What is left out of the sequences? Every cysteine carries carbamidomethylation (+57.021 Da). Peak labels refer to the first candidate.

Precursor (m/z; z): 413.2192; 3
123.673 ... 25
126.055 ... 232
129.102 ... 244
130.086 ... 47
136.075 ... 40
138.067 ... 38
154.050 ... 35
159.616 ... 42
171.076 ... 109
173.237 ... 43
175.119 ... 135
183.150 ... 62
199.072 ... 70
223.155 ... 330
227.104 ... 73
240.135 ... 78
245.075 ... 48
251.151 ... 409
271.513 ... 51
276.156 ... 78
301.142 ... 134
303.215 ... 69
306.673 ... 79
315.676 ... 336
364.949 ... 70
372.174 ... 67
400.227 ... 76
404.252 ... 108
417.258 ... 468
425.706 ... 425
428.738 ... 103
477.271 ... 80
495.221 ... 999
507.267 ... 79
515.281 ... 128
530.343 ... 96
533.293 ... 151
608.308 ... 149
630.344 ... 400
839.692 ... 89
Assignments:
129.102,y1-H2O
130.086,y1-NH3
223.155,a2
227.104,internal PE
245.075,internal ED
251.151,b2
276.156,y2
306.673,y5-H2O^2
315.676,y5^2
404.252,y3
495.221,b4
515.281,y4-H2O
533.293,y4
608.308,b5
630.344,y5
Peptide: HIEDLPEKEK
Confidence in the match: 0.99
Modifications: none
Molecular formula: C54H88N14O19
Monoisotopic mass: 1236.6350 Da
Share of listed intensity explained: 57%
Backbone bonds with an ion: 6 of 9
Protein match: Guanine nucleotide-binding protein G(I)/G(S)/G(O) subunit gamma-11 (GNG11, P61952)
Residues: 5-14
Order not shown by the fragments: H1-I2, E3-D4, E9-K10

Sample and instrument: The study covers Homo sapiens and Mus musculus. Cells labelled with YnF/YnGG; lysates clicked to AzRB capture reagent, NeutrAvidin enrichment, on-bead reduction, alkylation and trypsin digestion, stage-tip cleanup; whole proteome by chloroform-methanol precipitation and in-solution digestion; LC-MS/MS on Q Exactive. enzyme=trypsin. Instrument: Q Exactive.